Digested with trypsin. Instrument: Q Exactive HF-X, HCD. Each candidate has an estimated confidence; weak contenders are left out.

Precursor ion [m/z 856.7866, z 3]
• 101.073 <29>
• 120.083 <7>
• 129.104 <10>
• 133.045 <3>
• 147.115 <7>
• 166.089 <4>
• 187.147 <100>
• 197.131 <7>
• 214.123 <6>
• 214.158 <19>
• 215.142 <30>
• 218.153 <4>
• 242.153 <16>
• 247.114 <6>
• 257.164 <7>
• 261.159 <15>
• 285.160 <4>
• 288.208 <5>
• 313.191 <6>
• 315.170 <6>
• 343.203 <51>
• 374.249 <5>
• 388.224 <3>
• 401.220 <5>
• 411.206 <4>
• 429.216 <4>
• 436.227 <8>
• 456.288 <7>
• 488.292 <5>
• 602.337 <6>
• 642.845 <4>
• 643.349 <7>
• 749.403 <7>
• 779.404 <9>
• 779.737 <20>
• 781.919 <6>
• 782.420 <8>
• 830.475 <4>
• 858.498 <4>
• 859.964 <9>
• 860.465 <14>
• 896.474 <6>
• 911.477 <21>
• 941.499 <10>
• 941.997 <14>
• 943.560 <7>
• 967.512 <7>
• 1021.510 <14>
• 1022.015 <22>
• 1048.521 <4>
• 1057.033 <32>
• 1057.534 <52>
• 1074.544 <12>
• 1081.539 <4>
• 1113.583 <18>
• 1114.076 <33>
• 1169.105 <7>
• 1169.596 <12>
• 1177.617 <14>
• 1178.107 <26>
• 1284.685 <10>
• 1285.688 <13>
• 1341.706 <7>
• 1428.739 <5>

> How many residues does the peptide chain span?
The peptide has 22 residues.

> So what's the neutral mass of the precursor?
Using (m/z − 1.00728) × 3, the mass is 2567.338 Da.

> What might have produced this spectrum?
TIQIAC[+57.0215]YGVRPNEVAFFNNLNK [very strong, 99%]

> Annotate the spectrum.
147.115 = y1 | 261.159 = y2 | 374.249 = y3 | 488.292 = y4 | 602.337 = y5 | 749.403 = y6 | 896.474 = y7 | 967.512 = y8 | 781.919 = y13^2 | 859.964 = y15^2 | 941.499 = y16^2 | 1021.510 = y17^2 | 1057.033 = y18^2 | 1113.583 = y19^2 | 215.142 = b2 | 343.203 = b3 | 456.288 = b4 | 129.104 = y1-18 | 1177.617 = y10-18 | 1048.521 = y18-17^2 | 197.131 = b2-18 | 187.147 = a2 | 214.158 = internal-IQ-28 | 242.153 = internal-IQ | 313.191 = internal-QIA | 101.073 = Q immonium | 120.083 = F immonium | 133.045 = C(cam) immonium | 782.420 = y13^2 isotope | 860.465 = y15^2 isotope | 941.997 = y16^2 isotope | 1022.015 = y17^2 isotope | 1057.534 = y18^2 isotope | 1114.076 = y19^2 isotope
Probable second peptide in the scan: VGGASGPLYGSAFISMAK [z=2] - 214.123 = b3 | 218.153 = y2 | 285.160 = b4 | 429.216 = b6 | 436.227 = y4 | 911.477 = y9 | 1074.544 = y10 | 1284.685 = y12 | 1341.706 = y13 | 1428.739 = y14